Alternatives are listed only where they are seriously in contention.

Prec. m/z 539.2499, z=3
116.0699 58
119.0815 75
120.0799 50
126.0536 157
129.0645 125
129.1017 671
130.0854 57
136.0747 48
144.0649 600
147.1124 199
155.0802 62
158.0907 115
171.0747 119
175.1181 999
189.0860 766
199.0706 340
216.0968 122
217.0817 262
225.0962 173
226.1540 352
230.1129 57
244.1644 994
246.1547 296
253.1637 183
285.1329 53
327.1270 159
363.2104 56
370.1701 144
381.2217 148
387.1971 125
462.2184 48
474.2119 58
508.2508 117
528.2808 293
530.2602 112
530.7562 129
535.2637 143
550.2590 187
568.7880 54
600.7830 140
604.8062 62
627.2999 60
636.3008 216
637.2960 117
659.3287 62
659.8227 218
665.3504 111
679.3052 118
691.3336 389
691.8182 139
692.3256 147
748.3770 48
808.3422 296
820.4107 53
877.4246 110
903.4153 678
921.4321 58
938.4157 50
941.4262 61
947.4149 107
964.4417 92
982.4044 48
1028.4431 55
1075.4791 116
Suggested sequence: DTQAMKEM[Oxidation]HFHPK (confident)
Elemental formula: C69H106N20O21S2; Calculated mass: 1614.7283 Da; Error: -0.3 ppm; Matched intensity: 43%
Ion assignments:
F immonium 120.0799
y1-H2O 129.1017
y1-NH3 130.0854
y1 147.1124
a2 189.0860
b2-H2O 199.0706
b2 217.0817
y2-H2O 226.1540
y2 244.1644
b3-H2O 327.1270
y3-H2O 363.2104
y3 381.2217
y8++ 535.2637
y9-CH4SO++ 568.7880
y9++ 600.7830
y10-H2O++ 627.2999
y10++ 636.3008
y5 665.3504
y11-NH3++ 691.8182
y11-NH3++ 13C 692.3256
y7-CH4SO 877.4246
y7 941.4262

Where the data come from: The sample was prepared from Mus musculus. The digest was prepared with trypsin. Spectra were recorded on Q Exactive using HCD fragmentation.